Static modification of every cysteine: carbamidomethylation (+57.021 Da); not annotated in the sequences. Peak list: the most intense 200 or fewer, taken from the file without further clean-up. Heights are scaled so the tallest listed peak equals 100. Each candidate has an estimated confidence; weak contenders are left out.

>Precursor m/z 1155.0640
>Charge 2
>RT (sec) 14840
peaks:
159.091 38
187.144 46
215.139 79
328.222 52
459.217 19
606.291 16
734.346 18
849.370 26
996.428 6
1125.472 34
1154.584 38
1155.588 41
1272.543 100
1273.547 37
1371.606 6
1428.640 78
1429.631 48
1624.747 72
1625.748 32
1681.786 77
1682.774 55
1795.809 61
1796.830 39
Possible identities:
- TILWNGPVGVFEFDQFGN(-17.03)GTK, probability 70%
Explained peaks:
- y(5), 459.22
- y(6), 606.29
- y(7), 734.35
- y(8), 849.37
- y(9), 996.43
- y(10), 1125.47
- y(11), 1272.54
- y(12), 1371.61
- y(13), 1428.64
- y(15), 1624.75
- y(16), 1681.79
- y(17), 1795.81
- b(2), 215.14
- b(3), 328.22
- a(2), 187.14
- immonium W, 159.09
- y(11) 13C, 1273.55
- y(15) 13C, 1625.75

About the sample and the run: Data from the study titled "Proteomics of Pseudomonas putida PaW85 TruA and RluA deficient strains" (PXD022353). The sample originates from Pseudomonas putida KT2440. Enzyme: trypsin. The mass spectrometer was LTQ Orbitrap XL.